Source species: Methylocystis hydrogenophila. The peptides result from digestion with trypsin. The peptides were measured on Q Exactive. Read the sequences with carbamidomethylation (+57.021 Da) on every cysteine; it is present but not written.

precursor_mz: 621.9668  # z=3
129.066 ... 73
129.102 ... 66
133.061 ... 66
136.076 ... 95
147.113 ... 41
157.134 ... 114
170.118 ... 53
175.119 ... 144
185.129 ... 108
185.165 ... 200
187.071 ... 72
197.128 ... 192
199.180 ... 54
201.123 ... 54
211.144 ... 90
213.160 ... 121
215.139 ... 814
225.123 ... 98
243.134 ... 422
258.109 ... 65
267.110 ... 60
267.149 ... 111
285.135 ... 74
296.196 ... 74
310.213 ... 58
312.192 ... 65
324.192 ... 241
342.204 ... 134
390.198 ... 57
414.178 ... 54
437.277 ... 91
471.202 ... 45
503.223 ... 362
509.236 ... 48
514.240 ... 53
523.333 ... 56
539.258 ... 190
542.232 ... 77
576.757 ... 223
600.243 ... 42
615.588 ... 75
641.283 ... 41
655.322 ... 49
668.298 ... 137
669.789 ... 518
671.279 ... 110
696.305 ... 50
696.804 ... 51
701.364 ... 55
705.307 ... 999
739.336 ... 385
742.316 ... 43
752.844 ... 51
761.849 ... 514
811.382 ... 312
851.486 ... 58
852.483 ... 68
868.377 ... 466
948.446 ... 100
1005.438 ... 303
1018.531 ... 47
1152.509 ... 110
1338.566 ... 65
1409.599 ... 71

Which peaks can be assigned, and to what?
175.119 [y_1 +R] | 539.258 [y_5] | 668.298 [y_6 +E] | 739.336 [y_7 +A] | 868.377 [y_8 +E] | 1005.438 [y_9 +H] | 503.223 [y_9++] | 1152.509 [y_10 +F] | 576.757 [y_10++] | 641.283 [y_11++ +E] | 1338.566 [y_12 +G] | 669.789 [y_12++] | 1409.599 [y_13 +A] | 705.307 [y_13++] | 761.849 [y_14++ +L] | 811.382 [y_15++ +V] | 243.134 [b_2 +EI] | 342.204 [b_3 +V] | 696.305 [y_13-H2O++] | 752.844 [y_14-H2O++] | 225.123 [b_2-H2O] | 324.192 [b_3-H2O] | 437.277 [b_4-H2O] | 215.139 [a_2] | 129.066 [int(AG)] | 157.134 [int(LA-CO)] | 185.129 [int(LA)] | 185.165 [int(IV-CO)] | 187.071 [int(GE)] | 213.160 [int(IV)] | 258.109 [int(AGE)] | 267.110 [int(HE)] | 285.135 [int(FH)] | 414.178 [int(EFH)] | 471.202 [int(GEFH)] | 136.076 [imm. Y] | 696.804 [y_13-H2O++ M+1]

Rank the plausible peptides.
EIVLAGEFHEAEGGSYR
Confidence: confident
Alternative assignments: none in contention

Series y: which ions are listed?
y1, y5, y6, y7, y8, y9, y10, y11, y12, y13, y14 and y15.